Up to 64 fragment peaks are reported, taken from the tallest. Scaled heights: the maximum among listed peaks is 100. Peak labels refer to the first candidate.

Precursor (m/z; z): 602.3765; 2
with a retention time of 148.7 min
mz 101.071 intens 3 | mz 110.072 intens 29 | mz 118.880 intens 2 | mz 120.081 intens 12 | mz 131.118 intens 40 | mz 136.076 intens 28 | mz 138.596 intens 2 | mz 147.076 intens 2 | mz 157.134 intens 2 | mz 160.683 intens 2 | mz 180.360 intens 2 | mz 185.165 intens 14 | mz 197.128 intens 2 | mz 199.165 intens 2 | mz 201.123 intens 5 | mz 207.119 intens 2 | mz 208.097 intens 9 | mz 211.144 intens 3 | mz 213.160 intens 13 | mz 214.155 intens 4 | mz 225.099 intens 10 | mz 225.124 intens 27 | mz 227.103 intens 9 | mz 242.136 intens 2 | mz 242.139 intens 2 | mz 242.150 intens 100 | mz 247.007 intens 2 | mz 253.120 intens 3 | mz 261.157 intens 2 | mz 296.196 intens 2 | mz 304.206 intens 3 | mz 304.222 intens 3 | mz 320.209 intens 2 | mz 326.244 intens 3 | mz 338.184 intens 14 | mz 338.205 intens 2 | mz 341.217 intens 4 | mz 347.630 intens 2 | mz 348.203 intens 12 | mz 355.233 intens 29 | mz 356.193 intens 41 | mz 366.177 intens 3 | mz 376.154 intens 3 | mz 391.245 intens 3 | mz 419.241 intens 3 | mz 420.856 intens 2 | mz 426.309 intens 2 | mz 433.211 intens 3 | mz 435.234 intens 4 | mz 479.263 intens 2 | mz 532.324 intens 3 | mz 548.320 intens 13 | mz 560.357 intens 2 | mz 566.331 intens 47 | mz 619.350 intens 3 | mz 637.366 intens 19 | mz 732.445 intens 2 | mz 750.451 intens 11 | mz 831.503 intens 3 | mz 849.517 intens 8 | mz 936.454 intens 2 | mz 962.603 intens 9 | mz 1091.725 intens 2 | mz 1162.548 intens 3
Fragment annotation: 356.193 -> y3 +HSL; 566.331 -> y5 +PL; 637.366 -> y6 +A; 750.451 -> y7 +L; 849.517 -> y8 +V; 962.603 -> y9 +L; 242.150 -> b2 +LQ; 355.233 -> b3 +L; 201.123 -> y2-H2O; 338.184 -> y3-H2O; 548.320 -> y5-H2O; 619.350 -> y6-H2O; 732.445 -> y7-H2O; 831.503 -> y8-H2O; 225.124 -> b2-NH3; 338.205 -> b3-NH3; 214.155 -> a2; 185.165 -> internal LV-CO; 211.144 -> internal PL; 213.160 -> internal LV; 225.099 -> internal HS; 326.244 -> internal LVL; 341.217 -> internal QLV; 348.203 -> internal PLH; 419.241 -> internal APLH; 435.234 -> internal PLHS; 101.071 -> imm Q; 110.072 -> imm H
Call: LQLVLAPLHSL
ID confidence: confident
Could also be: none close
Mods: none | Molecular formula: C57H98N14O14 | Calculated mass: 1202.7387 Da | Cleavages seen: 6 of 10 | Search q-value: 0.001 | Protein: Epidermal growth factor-like protein 7 (EGFL7, Q9UHF1) | Species: Homo sapiens | Precursor neutral mass: 1202.738 Da | Peptide ends: one end was not made by the enzyme | Order not fixed by the main ion series: L1-Q2, P7-L8, H9-L11

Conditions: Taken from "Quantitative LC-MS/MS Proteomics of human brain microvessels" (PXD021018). Sample source (organism): Homo sapiens. Experimental condition: material: brain microvessels; extract: tryptic peptides (FASP). Digestion: trypsin. Recorded with HCD fragmentation (instrument: Q Exactive HF).